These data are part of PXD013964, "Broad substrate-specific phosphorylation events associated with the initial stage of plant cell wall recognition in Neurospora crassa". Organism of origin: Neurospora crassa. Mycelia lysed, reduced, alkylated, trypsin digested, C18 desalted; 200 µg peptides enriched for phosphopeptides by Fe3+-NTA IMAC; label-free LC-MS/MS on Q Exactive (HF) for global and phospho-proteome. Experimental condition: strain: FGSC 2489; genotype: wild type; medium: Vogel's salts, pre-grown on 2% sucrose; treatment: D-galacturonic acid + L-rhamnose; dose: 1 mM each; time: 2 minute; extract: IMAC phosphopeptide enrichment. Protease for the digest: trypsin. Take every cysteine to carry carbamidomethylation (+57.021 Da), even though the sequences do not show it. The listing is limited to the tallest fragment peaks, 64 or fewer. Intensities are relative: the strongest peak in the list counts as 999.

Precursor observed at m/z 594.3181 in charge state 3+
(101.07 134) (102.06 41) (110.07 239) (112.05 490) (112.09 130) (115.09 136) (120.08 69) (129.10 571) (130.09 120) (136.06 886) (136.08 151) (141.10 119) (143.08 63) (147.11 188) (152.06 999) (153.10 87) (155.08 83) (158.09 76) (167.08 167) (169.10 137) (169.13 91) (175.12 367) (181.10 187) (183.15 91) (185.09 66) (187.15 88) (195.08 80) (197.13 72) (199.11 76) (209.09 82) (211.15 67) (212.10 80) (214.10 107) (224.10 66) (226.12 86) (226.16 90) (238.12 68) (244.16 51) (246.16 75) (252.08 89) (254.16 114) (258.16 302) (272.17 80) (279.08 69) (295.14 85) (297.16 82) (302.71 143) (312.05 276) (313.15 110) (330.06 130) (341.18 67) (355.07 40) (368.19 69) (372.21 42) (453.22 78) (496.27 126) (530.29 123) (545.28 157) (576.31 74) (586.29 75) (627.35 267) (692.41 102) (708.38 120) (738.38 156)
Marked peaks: imm(Q) 101.07 | y1-H2O 129.10 | y1-NH3 130.09 | y1 147.11 | a2 169.13 | b2 197.13 | y9²⁺ 453.22 | y6 530.29 | y7 627.35 | b7 692.41
Candidates, best first:
1) VPKPAQAIAPT(ph)PPAASGK (prob. 90%)
Modified residues: phosphorylation on T11
Elemental formula: C77H130N21O25P
Protein match: SANT domain-containing protein (NCU10346, V5IN25)
Position in protein: 1455-1472
Species: Neurospora crassa
Measured neutral mass: 1779.932 Da
Order not shown by the fragments: V1-P2, K3-A7, I8-A9, P10-T11, P13-G17